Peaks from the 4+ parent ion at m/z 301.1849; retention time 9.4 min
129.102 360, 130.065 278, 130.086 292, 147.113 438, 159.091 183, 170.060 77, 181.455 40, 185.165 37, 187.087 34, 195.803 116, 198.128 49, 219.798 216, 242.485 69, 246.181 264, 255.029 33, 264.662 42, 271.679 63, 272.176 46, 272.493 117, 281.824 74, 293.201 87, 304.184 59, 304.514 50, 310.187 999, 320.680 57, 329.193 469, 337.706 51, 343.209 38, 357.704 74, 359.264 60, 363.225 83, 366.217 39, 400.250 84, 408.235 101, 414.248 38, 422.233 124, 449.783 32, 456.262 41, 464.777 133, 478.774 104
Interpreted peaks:
y(1) 147.113
y(2) 246.181
y(3) 359.264
b(4)²⁺ 271.679
b(4)³⁺ 181.455
b(5)²⁺ 329.193
b(5)³⁺ 219.798
b(6)²⁺ 422.233
b(6)³⁺ 281.824
b(7)²⁺ 478.774
y(1)-H2O 129.102
y(1)-NH3 130.086
y(4)-NH3²⁺ 264.662
b(5)-NH3²⁺ 320.680
imm. W 159.091
Peptide candidates:
* RTKRDWLVK - high
Mods: none
Molecular formula: C54H92N18O13
Calculated monoisotopic mass: 1200.7091 Da
Precursor error: +1.1 ppm
Cleavages seen: 5 of 8
Protein's organism: Homo sapiens

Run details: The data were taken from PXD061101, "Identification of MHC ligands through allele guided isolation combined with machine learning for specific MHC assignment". Organism(s): Homo sapiens. Conditions of this sample: strain: LP-1; material: cell line MHC class I immunopeptides; extract: 35% acetonitrile C18 elution. The analysis was done without digesting the sample with a protease. Spectra were acquired by HCD fragmentation; the instrument was Q Exactive.